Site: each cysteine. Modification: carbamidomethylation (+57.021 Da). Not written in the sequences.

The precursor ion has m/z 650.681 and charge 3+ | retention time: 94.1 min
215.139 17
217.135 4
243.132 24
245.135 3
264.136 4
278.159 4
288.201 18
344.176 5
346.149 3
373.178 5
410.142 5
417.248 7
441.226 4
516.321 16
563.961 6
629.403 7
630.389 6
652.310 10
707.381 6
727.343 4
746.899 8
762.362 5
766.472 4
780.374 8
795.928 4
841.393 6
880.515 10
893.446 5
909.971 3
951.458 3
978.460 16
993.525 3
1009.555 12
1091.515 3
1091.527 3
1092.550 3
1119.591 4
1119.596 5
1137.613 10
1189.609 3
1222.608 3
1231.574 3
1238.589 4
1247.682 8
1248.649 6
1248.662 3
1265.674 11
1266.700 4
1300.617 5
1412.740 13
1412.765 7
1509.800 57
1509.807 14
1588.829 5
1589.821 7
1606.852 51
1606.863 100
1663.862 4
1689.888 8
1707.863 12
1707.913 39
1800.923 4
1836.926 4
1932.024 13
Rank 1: IETPPFQQENHLVEIR
Confidence: very high, 99%
PTMs: none
Molecular formula: C87H136N24O27
Explained intensity: 52%
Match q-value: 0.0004
Measured neutral mass: 1949.021 Da
Peaks accounted for: {"288.201": "y2", "417.248": "y3", "516.321": "y4", "629.403": "y5", "766.472": "y6", "880.515": "y7", "1009.555": "y8", "1137.613": "y9", "1265.674": "y10", "1412.740": "y11", "1509.800": "y12", "1606.852": "y13", "1707.863": "y14", "1836.926": "y15", "243.132": "b2", "344.176": "b3", "441.226": "b4", "1119.591": "y9-H2O", "1247.682": "y10-H2O", "1248.649": "y10-NH3", "746.899": "y12-NH3 2+", "1588.829": "y13-H2O", "1589.821": "y13-NH3", "1689.888": "y14-H2O", "909.971": "y15-H2O 2+", "652.310": "b11-H2O 2+", "215.139": "a2", "727.343": "PPFQQE internal"}

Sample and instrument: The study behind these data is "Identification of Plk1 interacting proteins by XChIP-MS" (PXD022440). Taxon: Xenopus laevis. Conditions of this sample: material: chromatin immunoprecipitate from sperm nuclei replicated in egg extract; extract: formaldehyde cross-linked chromatin immunoprecipitation, in-gel tryptic digest. Proteolysis: trypsin. Analysis was carried out on TripleTOF 4600.